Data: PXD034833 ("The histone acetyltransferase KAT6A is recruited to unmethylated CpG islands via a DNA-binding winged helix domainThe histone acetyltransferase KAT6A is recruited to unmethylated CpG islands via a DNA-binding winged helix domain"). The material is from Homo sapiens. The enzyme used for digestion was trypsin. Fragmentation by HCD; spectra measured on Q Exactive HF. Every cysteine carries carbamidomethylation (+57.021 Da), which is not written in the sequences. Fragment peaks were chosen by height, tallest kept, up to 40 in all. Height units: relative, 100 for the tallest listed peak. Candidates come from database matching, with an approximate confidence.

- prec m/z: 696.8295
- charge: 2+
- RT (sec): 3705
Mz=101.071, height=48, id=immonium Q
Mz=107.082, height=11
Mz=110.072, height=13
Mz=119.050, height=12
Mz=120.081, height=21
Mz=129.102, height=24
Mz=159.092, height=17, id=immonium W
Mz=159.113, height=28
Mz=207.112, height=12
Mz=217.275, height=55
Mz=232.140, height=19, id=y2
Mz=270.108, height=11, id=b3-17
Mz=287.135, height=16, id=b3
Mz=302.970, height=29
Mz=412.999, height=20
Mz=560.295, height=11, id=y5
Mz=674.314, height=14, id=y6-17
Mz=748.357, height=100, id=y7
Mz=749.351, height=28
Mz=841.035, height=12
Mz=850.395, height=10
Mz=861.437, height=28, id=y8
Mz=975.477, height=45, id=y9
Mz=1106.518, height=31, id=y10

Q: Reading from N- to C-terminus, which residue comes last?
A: Arginine, i.e. R.

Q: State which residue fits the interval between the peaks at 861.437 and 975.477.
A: It works out to 114.040, which fits asparagine (N) (residue mass 114.043).

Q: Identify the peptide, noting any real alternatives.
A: ASQMNLGMAAWGR (prob. 99%)

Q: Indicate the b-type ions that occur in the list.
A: b3.